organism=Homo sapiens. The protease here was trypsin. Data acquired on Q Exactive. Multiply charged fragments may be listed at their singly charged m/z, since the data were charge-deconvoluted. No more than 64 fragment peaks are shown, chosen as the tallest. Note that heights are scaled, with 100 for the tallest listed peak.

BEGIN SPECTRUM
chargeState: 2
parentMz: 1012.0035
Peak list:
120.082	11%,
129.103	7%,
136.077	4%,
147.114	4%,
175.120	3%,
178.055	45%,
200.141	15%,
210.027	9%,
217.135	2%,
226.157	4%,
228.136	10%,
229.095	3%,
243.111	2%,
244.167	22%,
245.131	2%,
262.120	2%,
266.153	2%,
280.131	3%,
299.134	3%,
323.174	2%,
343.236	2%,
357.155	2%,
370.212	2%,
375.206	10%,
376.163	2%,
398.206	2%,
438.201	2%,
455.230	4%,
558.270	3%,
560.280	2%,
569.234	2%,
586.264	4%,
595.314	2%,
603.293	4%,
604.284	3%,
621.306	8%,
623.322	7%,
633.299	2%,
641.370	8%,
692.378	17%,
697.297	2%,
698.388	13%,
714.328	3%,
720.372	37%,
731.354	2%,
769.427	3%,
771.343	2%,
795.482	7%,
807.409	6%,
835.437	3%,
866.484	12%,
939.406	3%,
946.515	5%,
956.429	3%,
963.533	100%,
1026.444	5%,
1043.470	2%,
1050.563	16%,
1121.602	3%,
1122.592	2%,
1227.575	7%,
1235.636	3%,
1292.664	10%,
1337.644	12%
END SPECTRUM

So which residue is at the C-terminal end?
Lysine [K].

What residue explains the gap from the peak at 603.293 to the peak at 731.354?
That is a gap of 128.061, so it matches glutamine (Q) (residue mass 128.059).

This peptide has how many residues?
Peptide length = 20 residues.

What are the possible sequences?
NLFNNQGNASPPAGPSNVPK (0.99)

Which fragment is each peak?
120.082 is F immonium, 129.103 is y1-H2O, 147.114 is y1, 200.141 is a2, 226.157 is y2-H2O, 228.136 is b2, 229.095 is internal-NN, 243.111 is internal-NQ, 244.167 is y2, 262.120 is internal-FN, 266.153 is internal-PPA, 323.174 is internal-PPAG, 343.236 is y3, 357.155 is internal-NNQ, 375.206 is b3, 376.163 is internal-FNN, 398.206 is internal-PSNV, 586.264 is b5-NH3, 603.293 is b5, 641.370 is y6, 698.388 is y7, 714.328 is b6-NH3, 731.354 is b6, 769.427 is y8, 771.343 is b7-NH3, 866.484 is y9, 946.515 is y10-NH3, 956.429 is b9-NH3, 963.533 is y10, 1043.470 is b10-NH3, 1050.563 is y11, 1121.602 is y12, 1235.636 is y13, 1292.664 is y14

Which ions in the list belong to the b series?
b2, b3, b5 and b6.